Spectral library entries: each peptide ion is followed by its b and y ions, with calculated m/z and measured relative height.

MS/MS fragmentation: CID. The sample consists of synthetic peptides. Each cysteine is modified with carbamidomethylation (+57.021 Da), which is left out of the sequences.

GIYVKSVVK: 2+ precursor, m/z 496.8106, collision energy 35
147.113 / 2 <y1>;
171.113 / 3 <b2>;
246.181 / 3 <y2>;
280.692 / 1 <y5²⁺>;
324.689 / 1 <b6²⁺>;
330.226 / 1 <y6²⁺>;
334.176 / 16 <b3>;
345.250 / 1 <y3>;
374.224 / 1 <b7²⁺>;
411.758 / 100 <y7²⁺>;
423.758 / 1 <b8²⁺>;
432.282 / 15 <y4>;
433.245 / 9 <b4>;
468.300 / 4 <y8²⁺>;
560.377 / 25 <y5>;
561.340 / 8 <b5>;
648.372 / 1 <b6>;
659.445 / 26 <y6>;
747.440 / 3 <b7>;
822.508 / 30 <y7>;
846.508 / 10 <b8>;
935.592 / 1 <y8>

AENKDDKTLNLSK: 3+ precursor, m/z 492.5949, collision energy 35
147.113 / 1 <y1>;
174.118 / 1 <y3²⁺>;
201.087 / 5 <b2>;
222.116 / 1 <b4²⁺>;
231.140 / 1 <y4²⁺>;
234.145 / 2 <y2>;
279.630 / 1 <b5²⁺>;
287.682 / 1 <y5²⁺>;
315.130 / 1 <b3>;
337.143 / 1 <b6²⁺>;
338.205 / 3 <y6²⁺>;
347.229 / 2 <y3>;
401.190 / 6 <b7²⁺>;
402.253 / 12 <y7²⁺>;
443.225 / 7 <b4>;
451.714 / 7 <b8²⁺>;
459.766 / 100 <y8²⁺>;
461.272 / 10 <y4>;
508.256 / 2 <b9²⁺>;
517.280 / 4 <y9²⁺>;
558.252 / 49 <b5>;
565.278 / 2 <b10²⁺>;
574.356 / 13 <y5>;
581.327 / 2 <y10²⁺>;
621.820 / 2 <b11²⁺>;
638.349 / 35 <y11²⁺>;
665.336 / 4 <b12²⁺>;
673.279 / 7 <b6>;
675.404 / 23 <y6>;
702.870 / 2 <y12²⁺>;
801.374 / 8 <b7>;
803.499 / 1 <y7>;
902.421 / 1 <b8>;
918.525 / 1 <y8>;
1015.505 / 1 <b9>;
1033.552 / 1 <y9>;
1129.548 / 1 <b10>;
1242.632 / 1 <b11>

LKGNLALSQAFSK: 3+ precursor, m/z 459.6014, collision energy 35
147.113 / 9 <y1>;
191.110 / 1 <y3²⁺>;
207.129 / 3 <b4²⁺>;
226.629 / 3 <y4²⁺>;
234.145 / 19 <y2>;
242.186 / 7 <b2>;
263.671 / 5 <b5²⁺>;
290.658 / 48 <y5²⁺>;
299.190 / 68 <b6²⁺>;
299.208 / 68 <b3>;
334.174 / 43 <y6²⁺>;
355.732 / 59 <b7²⁺>;
381.213 / 36 <y3>;
390.716 / 61 <y7²⁺>;
399.248 / 12 <b8²⁺>;
413.251 / 11 <b4>;
426.235 / 10 <y8²⁺>;
452.250 / 36 <y4>;
498.795 / 33 <b10²⁺>;
526.335 / 17 <b5>;
539.798 / 4 <y10²⁺>;
568.309 / 5 <y11²⁺>;
572.330 / 37 <b11²⁺>;
580.309 / 41 <y5>;
597.372 / 72 <b6>;
615.846 / 45 <b12²⁺>;
667.341 / 100 <y6>;
710.456 / 23 <b7>;
780.425 / 74 <y7>;
797.488 / 3 <b8>;
851.462 / 1 <y8>